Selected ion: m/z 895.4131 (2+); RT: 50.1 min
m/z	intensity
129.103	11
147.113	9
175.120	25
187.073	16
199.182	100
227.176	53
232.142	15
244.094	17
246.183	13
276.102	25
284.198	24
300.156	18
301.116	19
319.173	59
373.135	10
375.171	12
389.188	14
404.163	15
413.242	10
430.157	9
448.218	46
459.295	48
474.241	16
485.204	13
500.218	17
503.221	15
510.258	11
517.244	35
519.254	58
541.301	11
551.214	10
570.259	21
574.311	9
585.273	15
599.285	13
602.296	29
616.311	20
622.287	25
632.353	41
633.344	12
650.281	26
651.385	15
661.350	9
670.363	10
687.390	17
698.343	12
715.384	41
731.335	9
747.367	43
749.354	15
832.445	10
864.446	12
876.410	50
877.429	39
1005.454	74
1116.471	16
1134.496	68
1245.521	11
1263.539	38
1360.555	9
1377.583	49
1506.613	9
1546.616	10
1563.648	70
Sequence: ILGENEEEEDLAESGR
Estimated probability: 0.99
Other possibilities: nothing close
Mods: none
Elemental formula: C72H116N20O33
Mass error: +5.7 ppm
Intensity explained: 58%
Bonds covered: 13 of 15
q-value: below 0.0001
Protein match: Probable RNA-binding protein 19 (RBM19, Q9Y4C8)
Position in protein: 388-403
Species: Homo sapiens
Ions assigned: y1 at 175.120, int GE at 187.073, a2 at 199.182, b2 at 227.176, y2 at 232.142, int EN at 244.094, b3 at 284.198, int LGE at 300.156, int GEN at 301.116, y3 at 319.173, int ENE at 373.135, b4 at 413.242, int GENE at 430.157, y4 at 448.218, b5-17 at 510.258, y5 at 519.254, y7 at 747.367, y8 at 876.410, y9 at 1005.454, y10 at 1134.496, y11-18 at 1245.521, y11 at 1263.539, y12-17 at 1360.555, y12 at 1377.583, y13 at 1506.613, y14-17 at 1546.616, y14 at 1563.648

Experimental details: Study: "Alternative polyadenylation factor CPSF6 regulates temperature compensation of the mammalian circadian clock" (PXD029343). The sample under study is from Homo sapiens. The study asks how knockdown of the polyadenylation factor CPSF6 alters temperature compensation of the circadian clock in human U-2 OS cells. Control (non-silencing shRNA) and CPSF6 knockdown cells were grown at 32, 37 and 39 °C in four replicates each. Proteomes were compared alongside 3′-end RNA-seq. Sample details: strain: U-2 OS; material: cells. The proteins were cleaved with trypsin. The mass spectrometer used was Q Exactive HF, with HCD as the fragmentation method.